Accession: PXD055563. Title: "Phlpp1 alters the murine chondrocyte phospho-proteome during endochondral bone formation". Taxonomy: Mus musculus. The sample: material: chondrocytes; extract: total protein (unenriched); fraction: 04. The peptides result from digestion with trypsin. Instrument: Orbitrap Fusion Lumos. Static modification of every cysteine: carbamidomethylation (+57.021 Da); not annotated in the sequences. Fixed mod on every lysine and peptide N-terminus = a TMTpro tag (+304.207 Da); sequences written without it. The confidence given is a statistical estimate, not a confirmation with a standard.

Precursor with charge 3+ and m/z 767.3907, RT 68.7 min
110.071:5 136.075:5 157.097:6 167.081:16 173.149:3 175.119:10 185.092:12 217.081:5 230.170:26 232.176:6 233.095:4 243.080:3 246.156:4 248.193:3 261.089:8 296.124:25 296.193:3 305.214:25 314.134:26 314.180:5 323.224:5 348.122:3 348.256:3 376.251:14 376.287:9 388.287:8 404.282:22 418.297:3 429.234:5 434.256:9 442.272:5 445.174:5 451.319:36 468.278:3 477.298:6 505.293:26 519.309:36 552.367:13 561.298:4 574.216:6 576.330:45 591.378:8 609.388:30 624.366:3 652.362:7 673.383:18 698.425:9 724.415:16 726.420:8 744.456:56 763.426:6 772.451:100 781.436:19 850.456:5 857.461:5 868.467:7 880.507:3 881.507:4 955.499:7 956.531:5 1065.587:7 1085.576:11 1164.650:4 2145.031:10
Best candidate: VDGPVPSEMESSGN[+0.9840]GTK
Conf.: 0.99
Theoretical neutral mass: 2299.1499 Da; Share of listed intensity explained: 73%; From protein: Melanoma inhibitory activity protein 2 (Mia2, Q91ZV0); Location: 1244-1260; Measured neutral mass: 2299.150 Da; Stretches of unproven order: P6-S7, M9-E10
Labelled peaks: 157.097: internal PS-CO, 167.081: internal PS-H2O, 185.092: internal PS, 217.081: internal SE, 233.095: internal EM-CO, 243.080: internal EM-H2O, 261.089: internal EM, 296.124: internal PSE-H2O, 296.193: y3-H2O++, 305.214: intact tag, 314.134: internal PSE, 348.122: internal SEM, 376.287: a1+, 404.282: b1+, 445.174: internal PSEM, 451.319: y1+, 519.309: b2+, 552.367: y2+, 574.216: internal PSEME, 576.330: b3+, 591.378: y3-H2O+, 609.388: y3+, 673.383: b4+, 724.415: y4+, 744.456: a5+, 763.426: y5-H2O+, 772.451: b5+, 781.436: y5+, 850.456: y6-H2O+, 868.467: y6+, 955.499: y7+, 956.531: b7+, 1085.576: b8+